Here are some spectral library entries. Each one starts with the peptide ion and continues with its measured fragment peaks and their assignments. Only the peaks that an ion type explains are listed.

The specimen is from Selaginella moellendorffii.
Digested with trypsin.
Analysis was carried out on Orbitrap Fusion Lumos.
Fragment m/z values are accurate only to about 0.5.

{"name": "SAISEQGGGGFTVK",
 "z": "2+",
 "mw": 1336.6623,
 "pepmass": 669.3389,
 "moz": [359.25, 488.43, 590.58, 608.47, 616.42, 655.46, 660.34, 722.53, 723.57, 850.63, 851.63, 991.70, 1066.71, 1067.71, 1191.81],
 "abundance": [69, 18, 82, 19, 27, 16, 92, 100, 34, 65, 25, 23, 95, 46, 36],
 "assignment": ["b4", "b5", "y12 2+", "y6", "b6", "b7-H2O", "p-H2O 2+", "y8", "y8 iso1", "y9", "y9 iso1", "b11", "y11", "y11 iso1", "b13"]}
Estimated confidence: high

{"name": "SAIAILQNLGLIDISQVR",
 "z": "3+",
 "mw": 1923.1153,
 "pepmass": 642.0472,
 "moz": [402.34, 456.44, 489.45, 548.02, 602.54, 604.68, 678.72, 717.57, 718.51, 735.01, 762.23, 791.71, 826.31, 830.69, 875.82, 981.77, 1094.94, 1095.96, 1207.95],
 "abundance": [21, 27, 57, 33, 31, 53, 34, 100, 48, 31, 40, 20, 22, 32, 46, 17, 48, 23, 18],
 "assignment": ["y3", "b5", "y4", "b11 2+", "y5", "b12 2+", "y12 2+", "y6", "y6 iso1", "y13 2+", "b15 2+", "y14 2+", "b16 2+", "y7", "b17 2+", "b10", "b11", "b11 iso1", "b12"]}
Estimated confidence: high